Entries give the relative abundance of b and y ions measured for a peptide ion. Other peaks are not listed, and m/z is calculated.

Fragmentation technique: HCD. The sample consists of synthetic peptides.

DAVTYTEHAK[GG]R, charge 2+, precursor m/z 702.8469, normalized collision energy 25
- mass_to_charge = 175.12 | rel_int = 25 | assignment = y1
- mass_to_charge = 187.07 | rel_int = 32 | assignment = b2
- mass_to_charge = 286.14 | rel_int = 33 | assignment = b3
- mass_to_charge = 387.19 | rel_int = 31 | assignment = b4
- mass_to_charge = 488.29 | rel_int = 30 | assignment = y3
- mass_to_charge = 509.76 | rel_int = 32 | assignment = y7²⁺
- mass_to_charge = 560.28 | rel_int = 100 | assignment = y8²⁺
- mass_to_charge = 609.81 | rel_int = 60 | assignment = y9²⁺
- mass_to_charge = 625.35 | rel_int = 35 | assignment = y4
- mass_to_charge = 645.33 | rel_int = 42 | assignment = y10²⁺
- mass_to_charge = 754.40 | rel_int = 37 | assignment = y5
- mass_to_charge = 855.44 | rel_int = 91 | assignment = y6
- mass_to_charge = 917.40 | rel_int = 15 | assignment = b8
- mass_to_charge = 1018.51 | rel_int = 75 | assignment = y7
- mass_to_charge = 1119.55 | rel_int = 87 | assignment = y8

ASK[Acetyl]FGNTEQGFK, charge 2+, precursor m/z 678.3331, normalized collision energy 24
- mass_to_charge = 147.11 | rel_int = 8 | assignment = y1
- mass_to_charge = 159.08 | rel_int = 3 | assignment = b2
- mass_to_charge = 294.18 | rel_int = 3 | assignment = y2
- mass_to_charge = 329.18 | rel_int = 33 | assignment = b3
- mass_to_charge = 351.20 | rel_int = 14 | assignment = y3
- mass_to_charge = 476.25 | rel_int = 15 | assignment = b4
- mass_to_charge = 479.26 | rel_int = 9 | assignment = y4
- mass_to_charge = 533.27 | rel_int = 2 | assignment = b5
- mass_to_charge = 599.30 | rel_int = 58 | assignment = y10²⁺
- mass_to_charge = 608.30 | rel_int = 7 | assignment = y5
- mass_to_charge = 642.81 | rel_int = 14 | assignment = y11²⁺
- mass_to_charge = 647.31 | rel_int = 3 | assignment = b6
- mass_to_charge = 709.35 | rel_int = 12 | assignment = y6
- mass_to_charge = 748.36 | rel_int = 2 | assignment = b7
- mass_to_charge = 823.39 | rel_int = 11 | assignment = y7
- mass_to_charge = 877.41 | rel_int = 1 | assignment = b8
- mass_to_charge = 880.42 | rel_int = 88 | assignment = y8
- mass_to_charge = 1005.46 | rel_int = 3 | assignment = b9
- mass_to_charge = 1027.48 | rel_int = 100 | assignment = y9
- mass_to_charge = 1197.59 | rel_int = 6 | assignment = y10
- mass_to_charge = 1209.55 | rel_int = 2 | assignment = b11

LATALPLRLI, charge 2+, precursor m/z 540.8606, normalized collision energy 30
- mass_to_charge = 132.10 | rel_int = 1 | assignment = y1
- mass_to_charge = 185.13 | rel_int = 15 | assignment = b2
- mass_to_charge = 286.18 | rel_int = 13 | assignment = b3
- mass_to_charge = 306.22 | rel_int = 5 | assignment = y5²⁺
- mass_to_charge = 357.21 | rel_int = 13 | assignment = b4
- mass_to_charge = 362.76 | rel_int = 4 | assignment = y6²⁺
- mass_to_charge = 401.29 | rel_int = 1 | assignment = y3
- mass_to_charge = 470.30 | rel_int = 4 | assignment = b5
- mass_to_charge = 475.31 | rel_int = 7 | assignment = b9²⁺
- mass_to_charge = 514.37 | rel_int = 2 | assignment = y4
- mass_to_charge = 611.42 | rel_int = 100 | assignment = y5
- mass_to_charge = 724.51 | rel_int = 22 | assignment = y6
- mass_to_charge = 795.55 | rel_int = 13 | assignment = y7
- mass_to_charge = 836.54 | rel_int = 2 | assignment = b8
- mass_to_charge = 896.59 | rel_int = 20 | assignment = y8
- mass_to_charge = 967.63 | rel_int = 4 | assignment = y9

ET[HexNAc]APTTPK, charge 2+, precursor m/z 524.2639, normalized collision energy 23
- mass_to_charge = 244.17 | rel_int = 27 | assignment = y2
- mass_to_charge = 272.16 | rel_int = 100 | assignment = y5²⁺
- mass_to_charge = 307.68 | rel_int = 16 | assignment = y6²⁺
- mass_to_charge = 345.21 | rel_int = 12 | assignment = y3
- mass_to_charge = 446.26 | rel_int = 10 | assignment = y4
- mass_to_charge = 543.31 | rel_int = 73 | assignment = y5
- mass_to_charge = 614.35 | rel_int = 33 | assignment = y6

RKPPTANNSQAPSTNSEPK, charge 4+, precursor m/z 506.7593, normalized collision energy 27
- mass_to_charge = 244.17 | rel_int = 17 | assignment = y2
- mass_to_charge = 285.20 | rel_int = 2 | assignment = b2
- mass_to_charge = 322.84 | rel_int = 13 | assignment = b9³⁺
- mass_to_charge = 365.53 | rel_int = 4 | assignment = b10³⁺
- mass_to_charge = 383.22 | rel_int = 4 | assignment = b7²⁺
- mass_to_charge = 389.21 | rel_int = 10 | assignment = b11³⁺
- mass_to_charge = 430.21 | rel_int = 96 | assignment = y8²⁺
- mass_to_charge = 440.24 | rel_int = 17 | assignment = b8²⁺
- mass_to_charge = 460.24 | rel_int = 5 | assignment = y4
- mass_to_charge = 465.73 | rel_int = 8 | assignment = y9²⁺
- mass_to_charge = 483.76 | rel_int = 40 | assignment = b9²⁺
- mass_to_charge = 522.27 | rel_int = 1 | assignment = b15³⁺
- mass_to_charge = 547.79 | rel_int = 92 | assignment = b10²⁺
- mass_to_charge = 574.28 | rel_int = 14 | assignment = y5
- mass_to_charge = 580.36 | rel_int = 1 | assignment = b5
- mass_to_charge = 583.31 | rel_int = 80 | assignment = b11²⁺
- mass_to_charge = 651.39 | rel_int = 1 | assignment = b6
- mass_to_charge = 675.33 | rel_int = 16 | assignment = y6
- mass_to_charge = 762.36 | rel_int = 23 | assignment = y7
- mass_to_charge = 859.42 | rel_int = 100 | assignment = y8
- mass_to_charge = 930.45 | rel_int = 11 | assignment = y9
- mass_to_charge = 966.51 | rel_int = 1 | assignment = b9

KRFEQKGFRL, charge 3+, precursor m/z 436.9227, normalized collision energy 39
- mass_to_charge = 132.10 | rel_int = 11 | assignment = y1
- mass_to_charge = 281.16 | rel_int = 4 | assignment = b4²⁺
- mass_to_charge = 285.20 | rel_int = 7 | assignment = b2
- mass_to_charge = 288.20 | rel_int = 5 | assignment = y2
- mass_to_charge = 432.27 | rel_int = 5 | assignment = b3
- mass_to_charge = 435.27 | rel_int = 10 | assignment = y3
- mass_to_charge = 437.75 | rel_int = 2 | assignment = b7²⁺
- mass_to_charge = 492.29 | rel_int = 100 | assignment = y4
- mass_to_charge = 561.31 | rel_int = 24 | assignment = b4
- mass_to_charge = 590.83 | rel_int = 3 | assignment = y9²⁺
- mass_to_charge = 620.39 | rel_int = 21 | assignment = y5
- mass_to_charge = 689.37 | rel_int = 12 | assignment = b5
- mass_to_charge = 748.45 | rel_int = 3 | assignment = y6

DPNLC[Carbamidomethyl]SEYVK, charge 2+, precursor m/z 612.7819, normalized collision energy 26
- mass_to_charge = 147.11 | rel_int = 59 | assignment = y1
- mass_to_charge = 213.09 | rel_int = 20 | assignment = b2
- mass_to_charge = 246.18 | rel_int = 11 | assignment = y2
- mass_to_charge = 327.13 | rel_int = 30 | assignment = b3
- mass_to_charge = 409.24 | rel_int = 9 | assignment = y3
- mass_to_charge = 440.21 | rel_int = 29 | assignment = b4
- mass_to_charge = 506.74 | rel_int = 10 | assignment = y8²⁺
- mass_to_charge = 538.29 | rel_int = 7 | assignment = y4
- mass_to_charge = 555.27 | rel_int = 57 | assignment = y9²⁺
- mass_to_charge = 625.32 | rel_int = 35 | assignment = y5
- mass_to_charge = 785.35 | rel_int = 100 | assignment = y6
- mass_to_charge = 816.32 | rel_int = 6 | assignment = b7
- mass_to_charge = 898.43 | rel_int = 44 | assignment = y7
- mass_to_charge = 1012.48 | rel_int = 27 | assignment = y8

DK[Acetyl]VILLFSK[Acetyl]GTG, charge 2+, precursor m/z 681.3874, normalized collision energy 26
- mass_to_charge = 177.09 | rel_int = 8 | assignment = y2
- mass_to_charge = 385.21 | rel_int = 39 | assignment = b3
- mass_to_charge = 404.21 | rel_int = 17 | assignment = y4
- mass_to_charge = 491.25 | rel_int = 65 | assignment = y5
- mass_to_charge = 498.29 | rel_int = 75 | assignment = b4
- mass_to_charge = 611.38 | rel_int = 73 | assignment = b5
- mass_to_charge = 638.31 | rel_int = 77 | assignment = y6
- mass_to_charge = 724.46 | rel_int = 100 | assignment = b6
- mass_to_charge = 751.40 | rel_int = 33 | assignment = y7
- mass_to_charge = 864.48 | rel_int = 15 | assignment = y8
- mass_to_charge = 871.53 | rel_int = 56 | assignment = b7
- mass_to_charge = 1128.67 | rel_int = 12 | assignment = b9